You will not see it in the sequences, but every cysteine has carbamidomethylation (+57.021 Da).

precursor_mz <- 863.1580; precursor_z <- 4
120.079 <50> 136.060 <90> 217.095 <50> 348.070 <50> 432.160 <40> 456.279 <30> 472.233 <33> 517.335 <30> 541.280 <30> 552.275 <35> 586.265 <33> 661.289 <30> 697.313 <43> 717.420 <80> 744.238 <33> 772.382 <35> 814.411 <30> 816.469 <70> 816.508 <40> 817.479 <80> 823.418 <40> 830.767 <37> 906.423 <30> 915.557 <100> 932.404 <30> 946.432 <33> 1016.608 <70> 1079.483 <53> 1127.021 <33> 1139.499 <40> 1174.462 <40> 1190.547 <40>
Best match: FSYNGQPLYHYMGCSTFSEYTVVAEVSLAK as its M+1 isotope
Confidence in the match: toss-up
Could also be: FSYN(deam)GQPLYHYMGCSTFSEYTVVAEVSLAK (long shot)
Precursor neutral mass: 3448.603 Da (M+1 peak)
Labelled peaks (best match):
y5: 517.34
y7: 717.42
y9: 915.56
y10: 1016.61
b2-18: 217.10
b10-17: 1190.55
Imm-F: 120.08

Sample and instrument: The sample originates from Escherichia coli. Experimental condition: extract: phosphopeptide enrichment. Protease for the digest: trypsin. Spectra from TripleTOF 5600.